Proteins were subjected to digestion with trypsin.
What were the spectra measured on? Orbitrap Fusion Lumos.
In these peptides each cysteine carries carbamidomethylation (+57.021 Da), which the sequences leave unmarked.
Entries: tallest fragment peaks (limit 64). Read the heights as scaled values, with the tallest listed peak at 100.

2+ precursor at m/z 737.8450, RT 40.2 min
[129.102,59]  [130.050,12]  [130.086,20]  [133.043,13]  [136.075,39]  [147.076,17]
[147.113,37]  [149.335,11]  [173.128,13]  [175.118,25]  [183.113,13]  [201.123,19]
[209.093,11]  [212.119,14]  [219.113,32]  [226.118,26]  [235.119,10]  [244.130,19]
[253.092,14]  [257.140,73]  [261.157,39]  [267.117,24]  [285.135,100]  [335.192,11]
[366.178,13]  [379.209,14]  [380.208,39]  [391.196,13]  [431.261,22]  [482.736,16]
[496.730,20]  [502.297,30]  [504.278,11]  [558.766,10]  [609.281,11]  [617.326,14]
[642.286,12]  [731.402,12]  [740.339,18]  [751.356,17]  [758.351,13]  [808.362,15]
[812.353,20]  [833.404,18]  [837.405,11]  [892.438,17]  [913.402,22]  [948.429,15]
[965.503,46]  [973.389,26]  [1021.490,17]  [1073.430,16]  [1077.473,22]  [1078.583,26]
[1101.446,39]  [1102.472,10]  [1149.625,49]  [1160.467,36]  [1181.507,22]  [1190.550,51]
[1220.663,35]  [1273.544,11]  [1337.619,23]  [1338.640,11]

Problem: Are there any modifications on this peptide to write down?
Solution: Negative.

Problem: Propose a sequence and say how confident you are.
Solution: HFLEDTDDAGLNK (99%)

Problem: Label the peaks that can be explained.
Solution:
b2 285.135
a2 257.140
y1-H2O 129.102
y11 1190.550
y2 261.157
b10 1101.446
b3-H2O 380.208
y1 147.113
y5 502.297
b8 973.389
y12 1337.619
y10 1077.473
y4 431.261
y1-NH3 130.086
y2-NH3 244.130
y8 833.404
y9 948.429
y6 617.326
b5 642.286